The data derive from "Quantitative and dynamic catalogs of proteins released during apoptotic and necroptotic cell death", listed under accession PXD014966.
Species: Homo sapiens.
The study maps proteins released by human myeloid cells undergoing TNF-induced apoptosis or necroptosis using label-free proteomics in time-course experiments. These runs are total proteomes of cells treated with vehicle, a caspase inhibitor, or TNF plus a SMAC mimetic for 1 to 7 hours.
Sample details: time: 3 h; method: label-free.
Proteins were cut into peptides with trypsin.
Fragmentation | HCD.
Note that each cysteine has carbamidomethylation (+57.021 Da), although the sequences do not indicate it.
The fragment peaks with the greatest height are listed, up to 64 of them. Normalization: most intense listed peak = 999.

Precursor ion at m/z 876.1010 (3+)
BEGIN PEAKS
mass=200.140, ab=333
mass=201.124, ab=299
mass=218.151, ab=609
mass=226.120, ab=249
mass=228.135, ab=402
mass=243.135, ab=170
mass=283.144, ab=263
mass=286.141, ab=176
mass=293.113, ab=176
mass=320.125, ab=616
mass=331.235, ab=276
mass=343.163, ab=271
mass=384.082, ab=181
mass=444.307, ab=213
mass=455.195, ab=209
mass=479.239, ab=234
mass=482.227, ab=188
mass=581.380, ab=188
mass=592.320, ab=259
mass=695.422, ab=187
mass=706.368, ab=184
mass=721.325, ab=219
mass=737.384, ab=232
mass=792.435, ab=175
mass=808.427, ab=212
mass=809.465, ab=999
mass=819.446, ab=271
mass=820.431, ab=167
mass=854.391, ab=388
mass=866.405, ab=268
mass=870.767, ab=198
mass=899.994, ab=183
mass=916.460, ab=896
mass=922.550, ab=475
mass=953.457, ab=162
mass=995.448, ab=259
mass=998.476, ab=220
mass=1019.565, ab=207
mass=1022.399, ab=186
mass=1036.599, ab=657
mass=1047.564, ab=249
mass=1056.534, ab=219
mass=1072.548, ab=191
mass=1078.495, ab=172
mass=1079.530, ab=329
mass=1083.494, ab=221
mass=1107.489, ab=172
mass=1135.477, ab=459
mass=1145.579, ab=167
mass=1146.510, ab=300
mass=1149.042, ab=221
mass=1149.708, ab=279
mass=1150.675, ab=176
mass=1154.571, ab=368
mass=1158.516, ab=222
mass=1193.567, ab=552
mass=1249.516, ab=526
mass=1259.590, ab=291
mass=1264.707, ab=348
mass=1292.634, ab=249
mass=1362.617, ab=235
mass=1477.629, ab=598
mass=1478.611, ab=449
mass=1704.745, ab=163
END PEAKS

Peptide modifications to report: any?
No, none to report.

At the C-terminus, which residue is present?
K (lysine).

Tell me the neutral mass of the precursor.
Taking the proton mass 1.00728 off the m/z and then multiplying by 3 gives 2625.281 Da.

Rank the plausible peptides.
GDFYESEHGINIDLNINNHLIAK (high, 99%)

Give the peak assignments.
200.140 -> y2-H2O, 201.124 -> y2-NH3, 218.151 -> y2, 228.135 -> int. IN, 293.113 -> int. YE, 320.125 -> b3, 331.235 -> y3, 343.163 -> int. NID, 479.239 -> int. INNH, 581.380 -> y5, 695.422 -> y6, 792.435 -> y7-NH3, 809.465 -> y7, 899.994 -> y16++, 922.550 -> y8, 1019.565 -> y9-NH3, 1022.399 -> b9, 1036.599 -> y9, 1083.494 -> b19-NH3++, 1135.477 -> b10, 1145.579 -> y20-NH3++, 1249.516 -> b11, 1264.707 -> y11, 1477.629 -> b13, 1704.745 -> b15

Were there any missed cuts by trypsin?
None present.